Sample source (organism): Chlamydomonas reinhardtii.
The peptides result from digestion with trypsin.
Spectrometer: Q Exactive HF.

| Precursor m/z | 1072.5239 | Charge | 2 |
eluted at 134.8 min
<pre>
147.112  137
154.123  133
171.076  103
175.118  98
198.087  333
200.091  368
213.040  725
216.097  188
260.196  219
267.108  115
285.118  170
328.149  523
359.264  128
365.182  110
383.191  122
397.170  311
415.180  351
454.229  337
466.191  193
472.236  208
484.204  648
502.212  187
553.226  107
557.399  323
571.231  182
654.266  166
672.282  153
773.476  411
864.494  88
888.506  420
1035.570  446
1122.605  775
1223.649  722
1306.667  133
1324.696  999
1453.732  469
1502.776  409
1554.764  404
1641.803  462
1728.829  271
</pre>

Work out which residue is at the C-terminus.
K, that is, lysine.

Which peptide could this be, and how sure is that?
1. AEQSSSTETTSFDSEK[Butyryl]VLK	90%

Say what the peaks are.
y1 (147.112); internal QS-H2O (198.087); internal QS (216.097); y2 (260.196); y3 (359.264); y4 (557.399); y6 (773.476); y7 (888.506); y8 (1035.570); y9 (1122.605); y10 (1223.649); y11 (1324.696); y12 (1453.732); y13 (1554.764); y14 (1641.803); y15 (1728.829)